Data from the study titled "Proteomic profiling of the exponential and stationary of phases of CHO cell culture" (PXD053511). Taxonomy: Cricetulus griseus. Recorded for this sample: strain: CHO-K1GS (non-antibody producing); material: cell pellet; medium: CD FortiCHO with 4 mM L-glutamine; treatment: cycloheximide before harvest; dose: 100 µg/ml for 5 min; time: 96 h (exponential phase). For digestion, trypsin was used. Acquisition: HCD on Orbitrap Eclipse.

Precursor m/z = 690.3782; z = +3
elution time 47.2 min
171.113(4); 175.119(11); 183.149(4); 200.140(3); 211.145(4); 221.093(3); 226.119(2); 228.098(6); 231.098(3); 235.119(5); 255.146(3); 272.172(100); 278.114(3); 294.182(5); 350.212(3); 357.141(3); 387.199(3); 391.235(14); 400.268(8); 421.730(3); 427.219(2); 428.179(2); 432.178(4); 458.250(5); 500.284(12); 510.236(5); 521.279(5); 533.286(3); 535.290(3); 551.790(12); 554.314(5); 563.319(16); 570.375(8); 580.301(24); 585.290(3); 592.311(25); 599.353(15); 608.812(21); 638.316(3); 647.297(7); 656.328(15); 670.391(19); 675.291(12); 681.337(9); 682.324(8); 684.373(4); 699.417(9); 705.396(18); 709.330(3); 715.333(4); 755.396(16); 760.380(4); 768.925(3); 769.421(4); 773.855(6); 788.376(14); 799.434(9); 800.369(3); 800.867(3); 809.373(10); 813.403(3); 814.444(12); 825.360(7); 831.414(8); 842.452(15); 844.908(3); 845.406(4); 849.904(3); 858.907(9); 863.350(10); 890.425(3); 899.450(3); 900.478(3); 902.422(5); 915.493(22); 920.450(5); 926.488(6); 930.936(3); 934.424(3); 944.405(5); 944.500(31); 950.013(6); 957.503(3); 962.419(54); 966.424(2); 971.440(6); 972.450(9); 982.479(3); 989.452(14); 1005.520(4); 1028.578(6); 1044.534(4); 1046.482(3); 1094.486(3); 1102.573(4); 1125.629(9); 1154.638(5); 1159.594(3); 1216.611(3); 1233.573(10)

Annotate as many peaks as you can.
175.12 [y1], 400.27 [y3], 570.38 [y5], 699.42 [y6], 350.21 [y6^2], 814.44 [y7], 915.49 [y8], 458.25 [y8^2], 1028.58 [y9], 1125.63 [y10], 563.32 [y10^2], 768.93 [y15^2], 950.01 [y19^2], 171.11 [b2], 533.29 [b6], 831.41 [b10], 944.50 [b11], 521.28 [b12^2], 1154.64 [b13], 554.31 [y10-18^2], 813.40 [b10-18], 926.49 [b11-18], 684.37 [prec-18^3], 226.12 [internal-AGP], 427.22 [internal-PLTD], 769.42 [y15^2 isotope]

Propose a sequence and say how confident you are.
AVAGPHPGGSLPLTDEGLPKR (confidence 95%)
Probable co-eluting peptide: HPPC[+57.0215]QNEVPKETEAVSGTEAVIDPR (4+, m/z 690.84): 235.12 [b2], 272.17 [y2], 387.20 [y3], 500.28 [y4], 599.35 [y5], 670.39 [y6], 799.43 [y7], 863.35 [b7], 900.48 [y8], 957.50 [y9], 962.42 [b8], 1044.53 [y10]